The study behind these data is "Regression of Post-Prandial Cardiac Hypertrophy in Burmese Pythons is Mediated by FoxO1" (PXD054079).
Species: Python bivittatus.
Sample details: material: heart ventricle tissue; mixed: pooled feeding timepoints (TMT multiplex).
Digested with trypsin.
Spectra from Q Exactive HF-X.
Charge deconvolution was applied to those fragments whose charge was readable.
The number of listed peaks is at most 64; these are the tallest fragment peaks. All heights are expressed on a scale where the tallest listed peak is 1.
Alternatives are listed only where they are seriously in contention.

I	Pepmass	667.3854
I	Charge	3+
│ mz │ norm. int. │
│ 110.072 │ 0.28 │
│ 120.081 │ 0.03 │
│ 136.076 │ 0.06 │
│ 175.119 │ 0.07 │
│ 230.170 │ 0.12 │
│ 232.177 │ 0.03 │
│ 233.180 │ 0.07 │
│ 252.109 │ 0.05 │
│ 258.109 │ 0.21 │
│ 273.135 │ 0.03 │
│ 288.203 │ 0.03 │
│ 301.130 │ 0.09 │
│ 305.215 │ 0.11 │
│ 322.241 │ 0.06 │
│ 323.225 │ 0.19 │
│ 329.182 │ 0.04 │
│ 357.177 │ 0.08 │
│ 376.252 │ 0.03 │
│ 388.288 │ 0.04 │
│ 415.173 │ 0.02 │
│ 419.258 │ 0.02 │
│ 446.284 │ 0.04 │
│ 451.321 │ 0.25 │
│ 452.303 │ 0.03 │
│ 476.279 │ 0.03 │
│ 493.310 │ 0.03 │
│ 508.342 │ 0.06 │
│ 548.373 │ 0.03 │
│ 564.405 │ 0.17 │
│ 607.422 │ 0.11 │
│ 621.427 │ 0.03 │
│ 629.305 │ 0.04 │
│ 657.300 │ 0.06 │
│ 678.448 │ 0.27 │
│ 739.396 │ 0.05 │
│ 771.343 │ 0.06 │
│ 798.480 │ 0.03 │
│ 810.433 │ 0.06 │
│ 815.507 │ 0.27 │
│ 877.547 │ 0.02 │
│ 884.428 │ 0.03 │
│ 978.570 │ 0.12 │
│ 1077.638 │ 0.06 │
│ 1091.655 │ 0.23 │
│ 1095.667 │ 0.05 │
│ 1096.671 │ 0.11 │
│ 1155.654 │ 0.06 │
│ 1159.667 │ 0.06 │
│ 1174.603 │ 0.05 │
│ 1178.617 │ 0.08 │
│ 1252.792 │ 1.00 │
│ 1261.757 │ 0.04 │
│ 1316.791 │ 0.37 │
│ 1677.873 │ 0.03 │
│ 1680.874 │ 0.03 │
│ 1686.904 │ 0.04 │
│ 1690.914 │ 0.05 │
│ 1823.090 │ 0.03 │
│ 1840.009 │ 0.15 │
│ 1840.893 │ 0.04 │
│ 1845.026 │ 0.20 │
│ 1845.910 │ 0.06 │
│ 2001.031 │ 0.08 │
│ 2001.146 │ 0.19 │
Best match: (tmtpro)-GTFEAIQLNDK(tmtpro)R (90%)
Mods: a TMTpro tag on the N-terminus and a TMTpro tag on K11
Formula: C76[13C]14H148N20[15N]4O26
Cleavages seen: 5 of 11
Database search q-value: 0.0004
Protein match: Collagen alpha-2(VI) chain (COL6A2, A0A9F2RAC5)
Species: Python bivittatus
Order taken from the database: G1-E4, Q7-D10
Peak annotations: 120.081: immonium F, 175.119: y1, 305.215: cleaved tag, 607.422: y2, 739.396: b4, 810.433: b5, 1077.638: y6, 1261.757: y8